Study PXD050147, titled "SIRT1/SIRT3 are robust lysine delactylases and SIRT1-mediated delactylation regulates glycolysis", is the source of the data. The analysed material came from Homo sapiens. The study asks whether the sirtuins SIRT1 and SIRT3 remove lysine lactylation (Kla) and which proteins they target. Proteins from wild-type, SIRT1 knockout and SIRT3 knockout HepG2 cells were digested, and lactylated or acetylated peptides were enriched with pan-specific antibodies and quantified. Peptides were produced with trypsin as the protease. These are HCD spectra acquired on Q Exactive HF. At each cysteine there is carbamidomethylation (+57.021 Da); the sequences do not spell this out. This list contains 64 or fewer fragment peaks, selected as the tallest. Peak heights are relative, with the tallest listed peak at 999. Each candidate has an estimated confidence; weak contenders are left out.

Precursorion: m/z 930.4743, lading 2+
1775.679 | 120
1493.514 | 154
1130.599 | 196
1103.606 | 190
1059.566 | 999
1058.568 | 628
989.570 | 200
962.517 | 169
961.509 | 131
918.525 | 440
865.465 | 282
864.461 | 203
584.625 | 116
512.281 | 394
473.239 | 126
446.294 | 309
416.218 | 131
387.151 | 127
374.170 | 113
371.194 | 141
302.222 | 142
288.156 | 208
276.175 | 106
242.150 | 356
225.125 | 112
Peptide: LQEEQENAPEFVK(+72.02)VK
Conf.: long shot, 35%
Neutral mass: 1858.934 Da
Ions assigned: 446.294 -> y3; 918.525 -> y7; 989.570 -> y8; 1103.606 -> y9; 242.150 -> b2; 371.194 -> b3; 225.125 -> b2-NH3; 374.170 -> int(PEF); 387.151 -> int(QEE); 473.239 -> int(PEFV)